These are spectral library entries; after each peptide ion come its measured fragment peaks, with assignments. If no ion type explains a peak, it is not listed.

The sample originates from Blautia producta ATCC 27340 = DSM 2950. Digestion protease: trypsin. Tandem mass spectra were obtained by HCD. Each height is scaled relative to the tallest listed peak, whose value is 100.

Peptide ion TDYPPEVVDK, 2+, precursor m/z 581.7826
mz=102.055 | height=7 | ion=imm(E)
mz=129.101 | height=13 | ion=y1-H2O+
mz=130.085 | height=4 | ion=y1-NH3+
mz=136.074 | height=96 | ion=imm(Y)
mz=147.112 | height=9 | ion=y1+
mz=189.085 | height=11 | ion=a2+
mz=199.106 | height=3 | ion=internal PE-CO
mz=217.080 | height=40 | ion=b2+
mz=227.100 | height=5 | ion=internal PE
mz=233.127 | height=8 | ion=internal YP-CO
mz=244.127 | height=5 | ion=y2-H2O+
mz=261.122 | height=6 | ion=internal YP
mz=262.138 | height=6 | ion=y2+
mz=324.153 | height=5 | ion=internal PPE
mz=326.169 | height=6 | ion=internal PEV
mz=343.686 | height=3 | ion=y6++
mz=361.205 | height=5 | ion=y3+
mz=380.144 | height=4 | ion=b3+
mz=392.212 | height=38 | ion=y7++
mz=423.219 | height=7 | ion=internal PPEV
mz=460.273 | height=5 | ion=y4+
mz=522.289 | height=11 | ion=internal PPEVV
mz=589.317 | height=3 | ion=y5+
mz=637.315 | height=15 | ion=internal PPEVVD
mz=686.365 | height=50 | ion=y6+
mz=765.408 | height=4 | ion=y7-H2O+
mz=783.418 | height=100 | ion=y7+
mz=946.480 | height=17 | ion=y8+
Posterior probability: 0.99